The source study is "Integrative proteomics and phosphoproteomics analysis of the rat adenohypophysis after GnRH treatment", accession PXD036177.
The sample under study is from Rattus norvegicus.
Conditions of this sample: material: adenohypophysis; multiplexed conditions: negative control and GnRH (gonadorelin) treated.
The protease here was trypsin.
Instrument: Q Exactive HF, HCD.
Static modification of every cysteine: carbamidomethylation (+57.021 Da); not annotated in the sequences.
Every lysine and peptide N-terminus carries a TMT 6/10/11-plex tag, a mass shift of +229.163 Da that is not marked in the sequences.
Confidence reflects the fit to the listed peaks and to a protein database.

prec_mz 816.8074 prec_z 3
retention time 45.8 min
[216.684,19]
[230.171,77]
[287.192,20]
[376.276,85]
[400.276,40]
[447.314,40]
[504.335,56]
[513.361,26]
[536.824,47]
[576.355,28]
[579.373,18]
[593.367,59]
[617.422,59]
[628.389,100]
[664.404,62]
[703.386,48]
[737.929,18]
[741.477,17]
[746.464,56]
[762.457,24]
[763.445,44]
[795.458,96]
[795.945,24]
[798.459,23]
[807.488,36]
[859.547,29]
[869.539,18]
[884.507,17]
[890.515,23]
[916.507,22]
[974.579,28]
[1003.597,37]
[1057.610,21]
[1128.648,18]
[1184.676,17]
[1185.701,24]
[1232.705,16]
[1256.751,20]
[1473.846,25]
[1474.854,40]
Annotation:
376.28	y1
504.34	y2
617.42	y3
746.46	y4
859.55	y5
974.58	y6
536.82	b5++
593.37	b6++
1256.75	b7
664.40	b8++
1474.85	b9
737.93	b9++
916.51	b12++
1057.61	y7-CH4SO
1128.65	y8-CH4SO
230.17	tag ion
Call: KELENLAAM(ox)DLELQK, probability 99%
Mods: oxidation on M9
Chemical formula: C99[13C]12H189N22[15N]3O33S
Theoretical neutral mass: 2447.3914 Da
Precursor error: +3.7 ppm
Backbone bonds with an ion: 10 of 14
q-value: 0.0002
From protein: Secretogranin-1 (Chgb, O35314)
Protein's organism: Rattus norvegicus
Measured neutral mass: 2447.400 Da
Residues whose order the peaks leave open: K1-N5